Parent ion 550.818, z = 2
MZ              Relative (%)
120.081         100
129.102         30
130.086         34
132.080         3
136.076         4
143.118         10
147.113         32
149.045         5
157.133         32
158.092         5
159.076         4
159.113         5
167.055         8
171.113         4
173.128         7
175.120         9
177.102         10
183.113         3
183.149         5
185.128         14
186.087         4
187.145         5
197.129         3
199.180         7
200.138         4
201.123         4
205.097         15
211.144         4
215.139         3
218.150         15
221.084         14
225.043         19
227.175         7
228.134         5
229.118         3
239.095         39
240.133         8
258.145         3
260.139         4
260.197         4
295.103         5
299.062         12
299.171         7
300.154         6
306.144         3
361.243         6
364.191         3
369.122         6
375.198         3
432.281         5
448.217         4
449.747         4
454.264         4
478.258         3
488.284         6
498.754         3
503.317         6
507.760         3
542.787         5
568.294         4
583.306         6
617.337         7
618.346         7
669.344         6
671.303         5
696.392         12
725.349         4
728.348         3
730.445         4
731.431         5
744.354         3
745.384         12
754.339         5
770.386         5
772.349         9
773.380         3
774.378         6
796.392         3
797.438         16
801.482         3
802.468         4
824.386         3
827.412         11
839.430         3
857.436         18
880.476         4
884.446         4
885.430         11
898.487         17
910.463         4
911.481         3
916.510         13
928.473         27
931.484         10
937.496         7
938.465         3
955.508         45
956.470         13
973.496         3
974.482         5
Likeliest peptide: ALNALN[Deamidated]AATLK
Confidence: 95%
Other possibilities: ALN[Deamidated]ALNAATLK (5%)
The fragments leave the site open.
Chemical formula: C48H85N13O16; Monoisotopic mass: 1099.6237 Da; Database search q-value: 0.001; Measured neutral mass: 1099.621 Da; Order taken from the database: A1-L2
Ions assigned, assuming the first: y1-NH3 (130.09) | a2 (157.13) | y1 (147.11) | y1-H2O (129.10) | b2 (185.13) | y9 (916.51) | b10-NH3 (937.50) | y6 (618.35) | b3 (299.17) | internal ALN[Deamidated] (300.15) | y5 (503.32) | y3 (361.24) | y7 (731.43) | y4 (432.28) | y2 (260.20) | y8 (802.47)

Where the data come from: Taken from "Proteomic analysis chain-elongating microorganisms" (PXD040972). Conditions of this sample: organism: Clostridium kluyveri-dominated enrichment culture; material: cell pellet; medium: mineral medium. Proteins were digested with trypsin. For these measurements the instrument was Q Exactive and fragmentation was done by HCD.